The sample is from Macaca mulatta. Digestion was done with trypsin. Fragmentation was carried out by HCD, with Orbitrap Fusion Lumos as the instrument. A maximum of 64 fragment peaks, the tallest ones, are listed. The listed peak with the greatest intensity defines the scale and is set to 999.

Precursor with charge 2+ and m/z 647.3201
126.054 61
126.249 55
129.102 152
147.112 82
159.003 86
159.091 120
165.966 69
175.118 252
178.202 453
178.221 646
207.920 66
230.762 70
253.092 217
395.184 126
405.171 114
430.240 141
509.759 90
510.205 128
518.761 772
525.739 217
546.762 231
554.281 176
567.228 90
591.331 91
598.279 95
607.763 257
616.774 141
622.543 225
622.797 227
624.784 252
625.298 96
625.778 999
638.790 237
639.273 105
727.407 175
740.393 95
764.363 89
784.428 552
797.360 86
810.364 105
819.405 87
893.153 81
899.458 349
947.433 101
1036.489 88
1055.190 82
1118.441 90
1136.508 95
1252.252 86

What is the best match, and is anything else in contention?
WAHDGPVTPASR
Assignment confidence: 99%
Could also be: none found

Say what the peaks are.
mz,ion
175.118,y1
430.240,y4
727.407,y7
784.428,y8
899.458,y9
518.761,y10++
554.281,y11++
395.184,b3
510.205,b4
567.228,b5
509.759,y10-H2O++
159.091,imm W

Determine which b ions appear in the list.
b3, b4 and b5.